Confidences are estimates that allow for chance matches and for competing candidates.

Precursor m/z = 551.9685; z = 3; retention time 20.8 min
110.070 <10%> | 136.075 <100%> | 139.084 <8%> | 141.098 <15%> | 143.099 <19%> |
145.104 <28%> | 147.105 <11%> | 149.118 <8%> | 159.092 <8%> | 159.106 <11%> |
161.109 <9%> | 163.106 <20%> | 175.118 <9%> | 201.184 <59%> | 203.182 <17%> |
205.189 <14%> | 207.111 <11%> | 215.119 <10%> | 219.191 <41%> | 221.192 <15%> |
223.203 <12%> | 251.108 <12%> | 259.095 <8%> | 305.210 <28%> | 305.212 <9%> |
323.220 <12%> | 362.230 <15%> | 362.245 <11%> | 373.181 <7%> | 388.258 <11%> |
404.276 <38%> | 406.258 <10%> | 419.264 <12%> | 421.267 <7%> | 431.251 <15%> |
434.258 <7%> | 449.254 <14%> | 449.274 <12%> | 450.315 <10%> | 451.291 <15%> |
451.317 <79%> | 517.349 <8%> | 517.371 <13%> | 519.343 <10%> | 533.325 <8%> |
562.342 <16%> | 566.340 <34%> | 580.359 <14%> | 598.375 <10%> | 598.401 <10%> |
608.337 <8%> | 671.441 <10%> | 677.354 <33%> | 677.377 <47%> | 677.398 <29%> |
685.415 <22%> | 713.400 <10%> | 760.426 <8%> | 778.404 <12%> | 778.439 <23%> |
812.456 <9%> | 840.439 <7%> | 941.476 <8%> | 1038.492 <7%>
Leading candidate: [iTRAQ8plex]-GSLDYESFK[iTRAQ8plex]
Certainty: 0.99
Chemical formula: C61[13C]14H116N16[15N]2O23
Calculated mass: 1652.8871 Da
Mass error: -2.1 ppm
Bond coverage: 8 of 8
Measured neutral mass: 1652.884 Da
Fragment ions:
mz,ion
451.317,y1
598.375,y2
685.415,y3
362.230,b1
449.274,b2
562.342,b3
677.377,b4
840.439,b5
431.251,b2-H2O
1038.492,b7-H2O
421.267,a2
136.075,imm. Y
305.212,intact tag

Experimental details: Source species: Arachis hypogaea. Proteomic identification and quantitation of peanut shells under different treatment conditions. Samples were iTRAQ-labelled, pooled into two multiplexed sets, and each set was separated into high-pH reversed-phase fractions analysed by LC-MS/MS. The sample: run type: fraction series; material: shell; extract: high-pH reversed-phase peptide fraction; itraq channels: mixed treatment conditions. The peptides come from proteins digested with trypsin. Data were collected on TripleTOF 5600.